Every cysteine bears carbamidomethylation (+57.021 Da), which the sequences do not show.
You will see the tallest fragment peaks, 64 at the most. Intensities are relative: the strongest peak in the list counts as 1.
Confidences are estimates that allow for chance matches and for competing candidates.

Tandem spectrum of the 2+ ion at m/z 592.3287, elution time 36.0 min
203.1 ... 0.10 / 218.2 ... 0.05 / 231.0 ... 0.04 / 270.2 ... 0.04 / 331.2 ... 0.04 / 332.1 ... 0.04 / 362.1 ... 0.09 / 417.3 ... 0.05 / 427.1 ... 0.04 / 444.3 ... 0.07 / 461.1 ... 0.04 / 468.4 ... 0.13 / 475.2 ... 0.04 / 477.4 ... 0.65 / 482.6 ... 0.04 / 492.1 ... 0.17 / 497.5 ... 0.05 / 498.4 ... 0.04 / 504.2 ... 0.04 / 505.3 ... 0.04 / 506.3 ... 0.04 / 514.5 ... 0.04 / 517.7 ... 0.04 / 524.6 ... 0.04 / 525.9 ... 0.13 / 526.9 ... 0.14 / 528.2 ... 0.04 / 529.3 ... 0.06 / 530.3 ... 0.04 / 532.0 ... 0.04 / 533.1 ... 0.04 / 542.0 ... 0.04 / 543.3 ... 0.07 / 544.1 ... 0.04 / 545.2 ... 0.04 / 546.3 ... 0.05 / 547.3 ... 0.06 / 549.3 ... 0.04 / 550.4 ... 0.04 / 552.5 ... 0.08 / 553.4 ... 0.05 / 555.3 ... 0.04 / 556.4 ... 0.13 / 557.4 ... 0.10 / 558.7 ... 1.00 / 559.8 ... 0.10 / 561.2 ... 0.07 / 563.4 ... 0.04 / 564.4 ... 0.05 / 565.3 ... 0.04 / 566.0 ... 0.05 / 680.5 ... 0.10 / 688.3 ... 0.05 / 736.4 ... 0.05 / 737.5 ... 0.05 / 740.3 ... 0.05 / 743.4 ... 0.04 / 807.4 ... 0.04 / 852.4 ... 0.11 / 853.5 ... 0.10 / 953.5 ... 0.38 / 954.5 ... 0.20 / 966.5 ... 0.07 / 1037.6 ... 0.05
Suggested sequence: MVTGDHVLIAK [confident]
Modified residues: none
Formula: C52H90N14O15S
Calculated monoisotopic mass: 1182.6431 Da
Error: -0.2 ppm
Bonds covered: 8 of 10
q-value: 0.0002
Order not fixed by the main ion series: G4-D5, H6-V7
Fragment matches: [(218.2, "y2"), (331.2, "y3"), (444.3, "y4"), (680.5, "y6"), (852.4, "y8"), (953.5, "y9"), (477.4, "y9^2+"), (526.9, "y10^2+"), (231.0, "b2"), (332.1, "b3"), (504.2, "b5"), (740.3, "b7"), (966.5, "b9"), (1037.6, "b10"), (468.4, "y9-18^2+"), (203.1, "a2"), (954.5, "y9 M+1")]

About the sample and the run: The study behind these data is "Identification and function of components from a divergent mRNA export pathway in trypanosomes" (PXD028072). The sample was taken from Trypanosoma cruzi Dm28c. Experimental condition: strain: Dm28c; genotype: wild type. Enzyme used for proteolysis: trypsin. Spectrometer: LTQ Orbitrap XL ETD. The fragment scans are low resolution (about ±0.5 m/z).